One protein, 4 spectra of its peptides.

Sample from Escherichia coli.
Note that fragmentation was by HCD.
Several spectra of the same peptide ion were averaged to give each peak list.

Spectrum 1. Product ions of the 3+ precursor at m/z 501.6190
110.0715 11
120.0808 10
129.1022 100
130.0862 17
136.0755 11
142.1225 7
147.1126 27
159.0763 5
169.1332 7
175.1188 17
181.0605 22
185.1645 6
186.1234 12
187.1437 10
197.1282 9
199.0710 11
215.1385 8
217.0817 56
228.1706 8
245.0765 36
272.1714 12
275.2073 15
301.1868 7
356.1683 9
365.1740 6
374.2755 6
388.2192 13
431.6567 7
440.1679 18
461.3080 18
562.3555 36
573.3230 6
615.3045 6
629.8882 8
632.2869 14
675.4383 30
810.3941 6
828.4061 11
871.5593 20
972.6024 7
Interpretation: DETGKTPVLTSVKK (confident)
Labelled peaks: 129.1022 (y1-H2O) | 130.0862 (y1-NH3) | 147.1126 (y1) | 159.0763 (internal-TG) | 169.1332 (internal-PV-CO) | 186.1234 (internal-GK) | 187.1437 (internal-LT-CO) | 197.1282 (internal-PV) | 215.1385 (internal-LT) | 217.0817 (a2) | 228.1706 (internal-VK) | 245.0765 (b2) | 275.2073 (y2) | 356.1683 (b7-H2O²⁺) | 365.1740 (b7²⁺) | 374.2755 (y3) | 388.2192 (internal-TGKT) | 461.3080 (y4) | 562.3555 (y5) | 629.8882 (y12²⁺) | 632.2869 (b6) | 675.4383 (y6) | 810.3941 (b8-H2O) | 828.4061 (b8) | 871.5593 (y8) | 972.6024 (y9)

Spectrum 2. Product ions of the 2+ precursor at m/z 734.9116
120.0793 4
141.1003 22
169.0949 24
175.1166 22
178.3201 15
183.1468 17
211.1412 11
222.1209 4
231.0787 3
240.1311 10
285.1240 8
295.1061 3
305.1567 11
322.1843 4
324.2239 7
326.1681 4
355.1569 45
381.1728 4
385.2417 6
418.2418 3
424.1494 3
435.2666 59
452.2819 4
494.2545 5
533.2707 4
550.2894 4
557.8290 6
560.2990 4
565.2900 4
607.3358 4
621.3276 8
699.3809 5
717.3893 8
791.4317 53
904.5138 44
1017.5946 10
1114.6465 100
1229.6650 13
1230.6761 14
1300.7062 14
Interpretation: APADPILGLADLFR (confident)
Labelled peaks: 120.0793 (Imm-F) | 141.1003 (a2) | 169.0949 (b2) | 175.1166 (y1) | 183.1468 (internal-PI-CO) | 211.1412 (internal-PI) | 222.1209 (b3-H2O) | 240.1311 (b3) | 305.1567 (y2-NH3) | 322.1843 (y2) | 324.2239 (internal-PIL) | 326.1681 (internal-DPI) | 355.1569 (b4) | 381.1728 (internal-PADP) | 418.2418 (y3-NH3) | 435.2666 (y3) | 494.2545 (internal-PADPI) | 550.2894 (y4) | 557.8290 (y10²⁺) | 565.2900 (b6) | 607.3358 (internal-PADPIL) | 621.3276 (y5) | 699.3809 (y13²⁺) | 717.3893 (b8-H2O) | 791.4317 (y7) | 904.5138 (y8) | 1017.5946 (y9) | 1114.6465 (y10) | 1229.6650 (y11) | 1230.6761 (y11+i) | 1300.7062 (y12)

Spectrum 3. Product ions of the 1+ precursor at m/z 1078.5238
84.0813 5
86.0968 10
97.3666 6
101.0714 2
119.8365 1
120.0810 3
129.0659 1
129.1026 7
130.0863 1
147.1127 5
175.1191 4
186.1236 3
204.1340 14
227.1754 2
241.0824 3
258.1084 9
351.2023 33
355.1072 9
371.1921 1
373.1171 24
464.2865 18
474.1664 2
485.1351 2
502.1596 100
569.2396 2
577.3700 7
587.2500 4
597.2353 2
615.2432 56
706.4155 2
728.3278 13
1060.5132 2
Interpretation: C(+39.99)TQELLFGK (confident)
Labelled peaks: 84.0813 (Imm-K-NH3) | 86.0968 (Imm-L/I) | 101.0714 (Imm-Q) | 120.0810 (Imm-F) | 129.1026 (y1-H2O) | 147.1127 (y1) | 186.1236 (y2-H2O) | 204.1340 (y2) | 227.1754 (internal-LL) | 258.1084 (internal-QE) | 351.2023 (y3) | 371.1921 (internal-QEL) | 373.1171 (b3) | 464.2865 (y4) | 474.1664 (a4) | 485.1351 (b4-NH3) | 502.1596 (b4) | 577.3700 (y5) | 587.2500 (a5) | 597.2353 (b5-H2O) | 615.2432 (b5) | 706.4155 (y6) | 728.3278 (b6) | 1060.5132 (parent-H2O)

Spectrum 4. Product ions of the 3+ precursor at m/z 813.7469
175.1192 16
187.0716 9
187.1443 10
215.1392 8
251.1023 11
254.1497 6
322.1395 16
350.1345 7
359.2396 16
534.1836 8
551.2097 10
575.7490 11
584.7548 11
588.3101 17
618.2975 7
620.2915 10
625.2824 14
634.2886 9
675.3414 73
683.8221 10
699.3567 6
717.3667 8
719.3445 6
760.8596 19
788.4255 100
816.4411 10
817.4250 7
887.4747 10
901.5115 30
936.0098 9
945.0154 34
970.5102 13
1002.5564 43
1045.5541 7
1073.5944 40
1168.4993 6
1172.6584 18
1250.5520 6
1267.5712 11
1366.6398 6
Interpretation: AN(+0.98)YSNPPAHGASVVATILSNDALR (confident)
Labelled peaks: 175.1192 (y1) | 187.0716 (b2) | 187.1443 (internal-TI-CO) | 215.1392 (internal-TI) | 251.1023 (internal-YS) | 322.1395 (a3) | 350.1345 (b3) | 359.2396 (y3) | 534.1836 (b5-NH3) | 551.2097 (b5) | 575.7490 (b12-H2O²⁺) | 584.7548 (b12²⁺) | 588.3101 (y5) | 625.2824 (b13-H2O²⁺) | 634.2886 (b13²⁺) | 675.3414 (y6) | 683.8221 (b14²⁺) | 719.3445 (b15²⁺) | 760.8596 (b16-H2O²⁺) | 788.4255 (y7) | 901.5115 (y8) | 936.0098 (y19-H2O²⁺) | 945.0154 (y19²⁺) | 1002.5564 (y9) | 1045.5541 (y21²⁺) | 1073.5944 (y10) | 1168.4993 (b12) | 1172.6584 (y11) | 1250.5520 (b13-NH3) | 1267.5712 (b13) | 1366.6398 (b14)

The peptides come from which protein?
Aspartate aminotransferase (aspC, P00509).

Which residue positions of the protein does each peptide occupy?
APADPILGLADLFR (8-21), DETGKTPVLTSVKK (38-51), CTQELLFGK (77-85), ANYSNPPAHGASVVATILSNDALR (281-304).

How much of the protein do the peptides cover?
61 of 396 amino acid residues (15%).